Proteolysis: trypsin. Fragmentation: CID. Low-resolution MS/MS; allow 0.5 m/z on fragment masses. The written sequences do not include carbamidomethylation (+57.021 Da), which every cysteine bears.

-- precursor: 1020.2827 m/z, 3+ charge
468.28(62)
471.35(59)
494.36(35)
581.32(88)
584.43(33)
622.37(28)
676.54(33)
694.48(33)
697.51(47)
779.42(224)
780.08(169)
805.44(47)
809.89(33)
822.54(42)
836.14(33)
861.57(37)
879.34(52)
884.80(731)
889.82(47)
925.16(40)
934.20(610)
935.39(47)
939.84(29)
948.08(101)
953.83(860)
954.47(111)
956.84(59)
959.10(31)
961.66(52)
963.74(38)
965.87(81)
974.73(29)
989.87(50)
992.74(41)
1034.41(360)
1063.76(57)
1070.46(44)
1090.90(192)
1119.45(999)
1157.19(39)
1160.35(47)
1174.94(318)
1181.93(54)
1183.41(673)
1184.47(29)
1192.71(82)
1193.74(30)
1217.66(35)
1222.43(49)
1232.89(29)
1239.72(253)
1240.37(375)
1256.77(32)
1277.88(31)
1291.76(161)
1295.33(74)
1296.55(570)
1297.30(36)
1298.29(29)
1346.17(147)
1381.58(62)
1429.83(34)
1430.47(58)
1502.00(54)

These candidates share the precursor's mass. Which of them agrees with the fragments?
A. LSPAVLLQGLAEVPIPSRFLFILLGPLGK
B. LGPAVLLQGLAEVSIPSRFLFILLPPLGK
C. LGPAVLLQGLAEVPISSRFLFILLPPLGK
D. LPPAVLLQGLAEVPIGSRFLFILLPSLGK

Answer: A
The counts of b and y ions that match are 29 for A, 1 for B, 1 for C and 4 for D.

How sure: 99%
Peak labels: {"b5": 468.28, "y5": 471.35, "b6": 581.32, "y6": 584.43, "b7": 694.48, "y7": 697.51, "y14²⁺": 779.42, "b8-NH3": 805.44, "b8": 822.54, "y15²⁺": 836.14, "b9-H2O": 861.57, "y16²⁺": 884.80, "y17²⁺": 934.20, "y27³⁺": 953.83, "b10": 992.74, "y19²⁺": 1034.41, "b11": 1063.76, "y20²⁺": 1090.90, "y21²⁺": 1119.45, "b22²⁺": 1181.93, "y22²⁺": 1183.41, "b12": 1192.71, "b12+i": 1193.74, "y23²⁺": 1239.72, "b13": 1291.76, "y24²⁺": 1296.55, "y25²⁺": 1346.17, "y26²⁺": 1381.58, "y27²⁺": 1429.83, "b15": 1502.00}